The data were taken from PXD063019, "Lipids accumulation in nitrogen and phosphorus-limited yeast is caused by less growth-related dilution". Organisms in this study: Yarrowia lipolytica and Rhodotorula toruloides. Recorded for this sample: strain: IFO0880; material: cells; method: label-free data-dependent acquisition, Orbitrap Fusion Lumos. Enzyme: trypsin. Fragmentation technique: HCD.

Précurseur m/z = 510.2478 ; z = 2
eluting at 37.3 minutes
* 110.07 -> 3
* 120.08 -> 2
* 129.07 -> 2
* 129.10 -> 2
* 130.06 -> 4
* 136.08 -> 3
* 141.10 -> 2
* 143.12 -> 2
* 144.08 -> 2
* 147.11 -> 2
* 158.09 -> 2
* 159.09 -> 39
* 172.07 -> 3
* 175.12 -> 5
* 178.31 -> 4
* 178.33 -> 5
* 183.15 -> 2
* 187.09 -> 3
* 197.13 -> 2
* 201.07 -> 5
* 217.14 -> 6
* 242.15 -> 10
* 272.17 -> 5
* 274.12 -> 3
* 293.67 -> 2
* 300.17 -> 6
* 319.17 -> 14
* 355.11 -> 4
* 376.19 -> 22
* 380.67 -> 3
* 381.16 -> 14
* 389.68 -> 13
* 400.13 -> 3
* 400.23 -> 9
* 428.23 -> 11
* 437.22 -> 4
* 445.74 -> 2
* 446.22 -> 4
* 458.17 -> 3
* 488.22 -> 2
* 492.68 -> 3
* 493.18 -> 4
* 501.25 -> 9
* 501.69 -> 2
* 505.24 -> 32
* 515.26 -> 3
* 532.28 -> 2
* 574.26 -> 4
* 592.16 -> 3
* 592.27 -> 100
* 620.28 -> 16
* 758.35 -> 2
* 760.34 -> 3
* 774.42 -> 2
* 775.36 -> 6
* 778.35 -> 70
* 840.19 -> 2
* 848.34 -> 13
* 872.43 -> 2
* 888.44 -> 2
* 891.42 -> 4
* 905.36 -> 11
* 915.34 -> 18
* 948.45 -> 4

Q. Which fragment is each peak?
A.
y1 +R 175.12
y3 +SG 319.17
y4 +G 376.19
y6 +SE 592.27
y7 +W 778.35
y7(2+) 389.68
y8 +L 891.42
y8(2+) 446.22
y9 +G 948.45
b2 +AG 129.07
b3 +L 242.15
b4 +W 428.23
b5 +S 515.26
y1-17 158.09
y6-18 574.26
y7-18 760.34
y7-18(2+) 380.67
y7-17(2+) 381.16
y8-18(2+) 437.22
a4 400.23
prec-18(2+) 501.25
int(LW-28) 272.17
int(WS) 274.12
int(LW) 300.17
immonium W 159.09

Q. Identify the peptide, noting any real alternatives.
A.
- AGLWSEGSGR | 99%

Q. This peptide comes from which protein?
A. arginyltransferase (AAT19DRAFT_12516, A0A2T0AGG3, Rhodotorula toruloides), residues 328 to 337 (other genes whose proteins hold it: 1).

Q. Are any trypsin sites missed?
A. Missed sites: 0.

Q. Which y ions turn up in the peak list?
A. y1, y3, y4, y6, y7, y8 and y9.